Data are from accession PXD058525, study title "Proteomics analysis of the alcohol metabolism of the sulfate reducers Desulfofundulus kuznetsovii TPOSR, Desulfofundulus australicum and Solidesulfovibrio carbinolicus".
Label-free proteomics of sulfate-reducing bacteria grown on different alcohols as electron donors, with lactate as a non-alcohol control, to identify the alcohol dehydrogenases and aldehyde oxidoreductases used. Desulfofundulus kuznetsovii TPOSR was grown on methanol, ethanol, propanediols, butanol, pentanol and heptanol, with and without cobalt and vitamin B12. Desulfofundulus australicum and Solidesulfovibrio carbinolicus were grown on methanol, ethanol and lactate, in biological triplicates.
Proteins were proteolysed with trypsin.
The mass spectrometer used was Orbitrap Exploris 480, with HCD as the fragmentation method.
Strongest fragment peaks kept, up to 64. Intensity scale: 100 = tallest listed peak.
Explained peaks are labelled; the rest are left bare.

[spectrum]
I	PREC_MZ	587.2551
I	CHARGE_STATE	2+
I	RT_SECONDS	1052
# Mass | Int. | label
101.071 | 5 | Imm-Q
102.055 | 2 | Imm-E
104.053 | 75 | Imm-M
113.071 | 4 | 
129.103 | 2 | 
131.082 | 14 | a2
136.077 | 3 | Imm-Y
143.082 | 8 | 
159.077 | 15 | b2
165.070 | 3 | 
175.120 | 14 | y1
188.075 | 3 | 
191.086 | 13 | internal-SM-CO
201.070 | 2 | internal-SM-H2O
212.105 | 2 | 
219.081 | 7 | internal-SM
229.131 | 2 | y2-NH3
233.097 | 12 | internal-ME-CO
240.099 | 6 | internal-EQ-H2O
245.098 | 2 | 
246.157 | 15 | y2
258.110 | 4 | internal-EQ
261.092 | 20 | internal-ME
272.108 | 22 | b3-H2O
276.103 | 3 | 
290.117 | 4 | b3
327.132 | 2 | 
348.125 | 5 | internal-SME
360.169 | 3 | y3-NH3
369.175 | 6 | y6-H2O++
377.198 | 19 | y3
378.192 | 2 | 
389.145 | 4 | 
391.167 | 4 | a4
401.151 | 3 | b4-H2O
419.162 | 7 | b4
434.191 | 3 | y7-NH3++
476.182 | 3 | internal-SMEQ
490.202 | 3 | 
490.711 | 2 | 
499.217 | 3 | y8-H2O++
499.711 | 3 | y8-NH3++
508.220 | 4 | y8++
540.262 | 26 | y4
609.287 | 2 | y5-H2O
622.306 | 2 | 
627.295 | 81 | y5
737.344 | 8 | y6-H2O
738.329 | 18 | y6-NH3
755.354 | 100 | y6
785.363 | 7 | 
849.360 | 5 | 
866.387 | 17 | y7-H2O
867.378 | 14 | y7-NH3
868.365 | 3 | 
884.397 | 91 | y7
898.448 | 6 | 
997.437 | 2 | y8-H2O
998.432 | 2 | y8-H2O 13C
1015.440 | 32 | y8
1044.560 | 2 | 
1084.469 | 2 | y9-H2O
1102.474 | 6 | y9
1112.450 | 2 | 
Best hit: ASMEQSYMAR (highly likely)
Mods: none | Formula: C47H76N14O17S2 | Calculated mass: 1172.4954 Da | Cleavages seen: 9 of 9 | Protein: Pyruvate:ferredoxin oxidoreductase (nifJ, A0A4P6HK05) | Location: 1149-1158 | Order not fixed by the main ion series: none